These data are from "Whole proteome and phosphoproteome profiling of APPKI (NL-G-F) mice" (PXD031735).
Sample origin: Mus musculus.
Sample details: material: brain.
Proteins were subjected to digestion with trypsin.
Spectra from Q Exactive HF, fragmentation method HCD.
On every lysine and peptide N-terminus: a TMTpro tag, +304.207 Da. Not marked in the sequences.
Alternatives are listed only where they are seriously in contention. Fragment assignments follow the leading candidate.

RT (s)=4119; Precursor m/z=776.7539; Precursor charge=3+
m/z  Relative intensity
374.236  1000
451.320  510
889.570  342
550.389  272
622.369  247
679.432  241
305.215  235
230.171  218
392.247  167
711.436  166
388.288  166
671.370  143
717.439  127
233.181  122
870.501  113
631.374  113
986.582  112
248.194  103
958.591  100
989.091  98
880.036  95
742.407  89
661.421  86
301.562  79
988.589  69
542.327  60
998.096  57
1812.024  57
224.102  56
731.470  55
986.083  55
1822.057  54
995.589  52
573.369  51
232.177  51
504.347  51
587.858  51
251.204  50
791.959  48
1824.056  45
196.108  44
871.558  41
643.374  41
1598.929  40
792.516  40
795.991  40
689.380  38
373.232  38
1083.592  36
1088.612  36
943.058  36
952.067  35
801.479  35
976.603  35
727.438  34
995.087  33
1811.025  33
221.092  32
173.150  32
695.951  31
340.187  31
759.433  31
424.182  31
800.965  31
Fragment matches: 305.215 intact tag | 340.187 internal PIE | 451.320 y1 | 542.327 b3-H3PO4 | 550.389 y2 | 587.858 b6-H3PO4++ | 661.421 y3-H2O | 671.370 b4-H3PO4 | 679.432 y3 | 695.951 y7-H3PO4++ | 731.470 y8-H3PO4++ | 742.407 b5-H3PO4 | 792.516 y4 | 795.991 y9-H3PO4++ | 801.479 internal PAEAK | 871.558 y5-H2O | 880.036 y11-H3PO4++ | 889.570 y5 | 958.591 y6-H3PO4
Match: S(ph)PAEAKS(ph)PIEVK [very strong]
Chemical formula: C79[13C]21H171N17[15N]6O34P2
Mass error: +1.6 ppm
Matched intensity: 37%
Backbone bonds with an ion: 5 of 11
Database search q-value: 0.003
Source protein: Neurofilament heavy polypeptide (Nefh, P19246)
Measured neutral mass: 2327.240 Da